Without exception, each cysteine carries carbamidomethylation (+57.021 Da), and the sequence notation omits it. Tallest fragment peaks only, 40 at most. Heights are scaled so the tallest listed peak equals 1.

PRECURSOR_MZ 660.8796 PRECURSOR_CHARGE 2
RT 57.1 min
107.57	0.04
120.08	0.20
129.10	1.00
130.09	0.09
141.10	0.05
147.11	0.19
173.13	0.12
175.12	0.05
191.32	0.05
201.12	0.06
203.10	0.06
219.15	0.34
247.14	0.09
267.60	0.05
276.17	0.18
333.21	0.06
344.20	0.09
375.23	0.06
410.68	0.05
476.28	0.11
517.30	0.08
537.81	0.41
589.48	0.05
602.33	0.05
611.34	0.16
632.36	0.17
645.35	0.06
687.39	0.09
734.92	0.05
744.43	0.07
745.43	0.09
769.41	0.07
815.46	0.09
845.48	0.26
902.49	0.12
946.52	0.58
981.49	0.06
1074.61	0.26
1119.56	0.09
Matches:
1) VFKTNVGELSVK [99%]
Mods: none
Matched intensity: 72%
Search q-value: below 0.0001
Organism: Bacillus atrophaeus
Measured neutral mass: 1319.745 Da
Residues whose order the peaks leave open: N5-V6, G7-L9, S10-V11
What each peak is:
120.08: immonium F
129.10: y1-H2O
130.09: y1-NH3
147.11: y1
219.15: a2
247.14: b2
276.17: internal FK
333.21: y3
476.28: b4
537.81: y10++
602.33: y11-H2O++
611.34: y11++
632.36: y6
845.48: y8
946.52: y9
1074.61: y10
Another precursor seems to contribute: LSDTSAVQAAVEK (2+), giving b2 201.12, y5 517.30, y6 645.35, y7 744.43, y8 815.46, y9 902.49

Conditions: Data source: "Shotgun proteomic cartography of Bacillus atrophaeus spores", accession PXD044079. Taxon: Bacillus atrophaeus ATCC 9372. Digest: trypsin. MS/MS acquired on Q Exactive HF.